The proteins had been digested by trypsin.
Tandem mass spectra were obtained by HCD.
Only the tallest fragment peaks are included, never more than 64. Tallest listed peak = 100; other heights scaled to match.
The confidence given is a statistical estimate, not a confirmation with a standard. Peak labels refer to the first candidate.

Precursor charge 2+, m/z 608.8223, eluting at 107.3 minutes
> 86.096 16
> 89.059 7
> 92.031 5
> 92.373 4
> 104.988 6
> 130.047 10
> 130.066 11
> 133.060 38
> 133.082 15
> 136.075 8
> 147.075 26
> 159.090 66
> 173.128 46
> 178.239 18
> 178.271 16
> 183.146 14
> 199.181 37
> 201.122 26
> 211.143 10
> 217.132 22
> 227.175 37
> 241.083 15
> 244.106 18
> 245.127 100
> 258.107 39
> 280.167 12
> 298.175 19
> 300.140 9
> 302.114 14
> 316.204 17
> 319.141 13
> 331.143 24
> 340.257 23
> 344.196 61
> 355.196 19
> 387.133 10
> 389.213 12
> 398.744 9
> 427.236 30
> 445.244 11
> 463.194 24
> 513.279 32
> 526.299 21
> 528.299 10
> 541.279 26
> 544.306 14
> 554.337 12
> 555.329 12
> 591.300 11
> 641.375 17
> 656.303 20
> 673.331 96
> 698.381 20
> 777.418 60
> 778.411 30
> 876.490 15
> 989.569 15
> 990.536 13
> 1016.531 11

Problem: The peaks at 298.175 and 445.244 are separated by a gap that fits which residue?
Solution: The match is phenylalanine (F): gap 147.069, residue mass 147.068.

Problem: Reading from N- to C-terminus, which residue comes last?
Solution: Asparagine, symbol N.

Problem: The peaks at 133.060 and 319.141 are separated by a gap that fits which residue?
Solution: The spacing of 186.081 matches tryptophan (W), whose residue mass is 186.079.

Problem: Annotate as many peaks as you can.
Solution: y6+ 673.331; Imm-W 159.090; internal VPF 344.196; a2+ 173.128; y1+ 133.060; b4-H2O+ 427.236; b2+ 201.122; internal PISGW 541.279; y4+ 463.194; internal SGW 331.143; b5-H2O+ 526.299; y6-NH3+ 656.303; internal PISG 355.196; b3+ 298.175; b6+ 641.375; Imm-L/I 86.096; b5+ 544.306; y2-NH3+ 302.114; y2+ 319.141; internal PFVPI 554.337; b3-H2O+ 280.167; y9+ 1016.531; b4+ 445.244

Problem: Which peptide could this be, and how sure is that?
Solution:
1. TVPFVPISGWN | 99%

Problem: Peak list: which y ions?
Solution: y1, y2, y4, y6 and y9.

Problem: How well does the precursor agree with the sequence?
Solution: Compared with the calculated m/z (608.8217), the error amounts to +1.0 ppm.